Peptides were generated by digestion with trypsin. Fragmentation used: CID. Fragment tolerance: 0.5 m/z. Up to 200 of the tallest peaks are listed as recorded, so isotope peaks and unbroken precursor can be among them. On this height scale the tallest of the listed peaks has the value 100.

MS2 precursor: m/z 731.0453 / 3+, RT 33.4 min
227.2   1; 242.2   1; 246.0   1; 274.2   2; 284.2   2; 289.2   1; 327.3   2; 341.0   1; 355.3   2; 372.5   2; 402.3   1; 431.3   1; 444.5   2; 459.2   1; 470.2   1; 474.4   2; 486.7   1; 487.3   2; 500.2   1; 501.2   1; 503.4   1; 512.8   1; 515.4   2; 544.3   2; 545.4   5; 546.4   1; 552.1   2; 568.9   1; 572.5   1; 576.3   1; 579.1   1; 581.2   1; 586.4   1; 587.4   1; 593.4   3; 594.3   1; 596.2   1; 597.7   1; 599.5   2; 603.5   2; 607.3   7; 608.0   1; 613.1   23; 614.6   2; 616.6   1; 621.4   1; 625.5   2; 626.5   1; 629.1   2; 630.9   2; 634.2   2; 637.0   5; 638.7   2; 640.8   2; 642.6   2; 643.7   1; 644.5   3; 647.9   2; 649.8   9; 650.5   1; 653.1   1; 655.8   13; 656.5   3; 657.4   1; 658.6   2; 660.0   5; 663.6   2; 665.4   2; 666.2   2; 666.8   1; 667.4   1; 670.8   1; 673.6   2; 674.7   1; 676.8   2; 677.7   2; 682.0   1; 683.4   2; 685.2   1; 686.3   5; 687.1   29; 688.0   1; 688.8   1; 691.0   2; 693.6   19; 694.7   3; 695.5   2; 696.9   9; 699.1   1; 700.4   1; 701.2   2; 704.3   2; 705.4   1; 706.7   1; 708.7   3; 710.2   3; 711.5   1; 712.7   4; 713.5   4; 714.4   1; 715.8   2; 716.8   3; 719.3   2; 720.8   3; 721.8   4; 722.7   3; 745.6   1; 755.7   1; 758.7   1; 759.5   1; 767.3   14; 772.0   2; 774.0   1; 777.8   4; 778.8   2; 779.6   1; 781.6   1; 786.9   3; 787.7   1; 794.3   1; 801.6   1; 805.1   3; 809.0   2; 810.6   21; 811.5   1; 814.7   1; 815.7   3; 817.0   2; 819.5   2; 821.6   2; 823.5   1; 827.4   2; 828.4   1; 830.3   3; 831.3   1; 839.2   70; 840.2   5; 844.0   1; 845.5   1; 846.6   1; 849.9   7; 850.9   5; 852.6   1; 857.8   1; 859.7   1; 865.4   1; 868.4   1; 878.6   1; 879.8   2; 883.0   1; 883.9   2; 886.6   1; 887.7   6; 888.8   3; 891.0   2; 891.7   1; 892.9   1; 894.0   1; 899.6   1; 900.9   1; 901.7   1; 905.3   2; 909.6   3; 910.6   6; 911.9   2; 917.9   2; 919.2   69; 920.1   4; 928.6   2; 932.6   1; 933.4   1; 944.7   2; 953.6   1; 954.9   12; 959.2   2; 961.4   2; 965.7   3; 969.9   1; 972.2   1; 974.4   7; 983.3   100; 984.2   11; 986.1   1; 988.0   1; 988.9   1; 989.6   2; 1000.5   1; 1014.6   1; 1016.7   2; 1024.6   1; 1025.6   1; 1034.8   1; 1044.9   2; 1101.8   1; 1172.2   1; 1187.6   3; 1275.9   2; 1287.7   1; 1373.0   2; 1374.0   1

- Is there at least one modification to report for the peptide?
  Yes; carbamidomethylation on C5 and carbamidomethylation on C8.

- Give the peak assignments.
  - 474.4: y4
- 515.4: b5
- 545.4: y5
- 546.4: y5+i
- 613.1: y17³⁺
- 649.8: y19-H2O³⁺
- 655.8: y19³⁺
- 656.5: y6-NH3
- 657.4: y6-NH3+i
- 687.1: y13²⁺
- 693.6: y20³⁺
- 767.3: y14²⁺
- 810.6: y15²⁺
- 819.5: b8
- 839.2: y16²⁺
- 919.2: y17²⁺
- 954.9: y18²⁺
- 983.3: y19²⁺

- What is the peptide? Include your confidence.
  LLGAC[Carbamidomethyl]GSC[Carbamidomethyl]PSSTITLKAGIER [0.99]

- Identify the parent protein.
  Putative nitrogen fixation protein YutI (yutI, O32119), residues 75 to 95 (shared; other genes: 1).

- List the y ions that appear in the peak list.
  y4, y5, y13, y14, y15, y16, y17, y18, y19 and y20.